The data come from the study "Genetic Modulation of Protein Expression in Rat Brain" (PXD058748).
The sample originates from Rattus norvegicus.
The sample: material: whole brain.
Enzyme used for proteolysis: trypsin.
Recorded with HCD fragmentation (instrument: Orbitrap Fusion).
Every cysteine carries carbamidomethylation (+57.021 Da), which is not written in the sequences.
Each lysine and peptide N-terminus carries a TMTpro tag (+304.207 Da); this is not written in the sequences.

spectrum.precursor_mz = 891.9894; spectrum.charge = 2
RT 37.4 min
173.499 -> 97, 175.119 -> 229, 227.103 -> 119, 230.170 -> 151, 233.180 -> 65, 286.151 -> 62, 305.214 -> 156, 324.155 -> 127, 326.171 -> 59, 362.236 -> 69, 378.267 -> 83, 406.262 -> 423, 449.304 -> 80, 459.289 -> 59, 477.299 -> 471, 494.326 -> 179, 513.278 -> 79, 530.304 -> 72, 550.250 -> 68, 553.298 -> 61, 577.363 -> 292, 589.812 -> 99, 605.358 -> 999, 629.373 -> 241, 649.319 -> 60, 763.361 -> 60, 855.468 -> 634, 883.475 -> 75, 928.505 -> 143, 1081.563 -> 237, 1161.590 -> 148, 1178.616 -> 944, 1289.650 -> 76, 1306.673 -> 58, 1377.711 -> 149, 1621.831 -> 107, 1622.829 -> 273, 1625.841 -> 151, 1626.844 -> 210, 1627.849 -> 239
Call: TAQPPEPEVNLQR [firm]
Matched intensity: 80%
Cleavages seen: 8 of 12
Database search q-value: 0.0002
Source protein: Protein kinase C theta type (Prkcq, Q9WTQ0)
Protein positions: 356-368
Peak annotations:
175.119 → y(1)
530.304 → y(4)
629.373 → y(5)
855.468 → y(7)
1081.563 → y(9)
1178.616 → y(10)
589.812 → y(10) 2+
1306.673 → y(11)
1377.711 → y(12)
406.262 → b(1)
477.299 → b(2)
605.358 → b(3)
928.505 → b(6)
286.151 → y(2)-NH3
513.278 → y(4)-NH3
1161.590 → y(10)-NH3
1289.650 → y(11)-NH3
459.289 → b(2)-H2O
378.267 → a(1)
449.304 → a(2)
577.363 → a(3)
883.475 → precursor-NH3 2+
227.103 → PE internal
324.155 → PPE internal
326.171 → PEV internal
550.250 → PPEPE internal
553.298 → PEVNL internal
649.319 → PPEPEV internal
305.214 → tag ion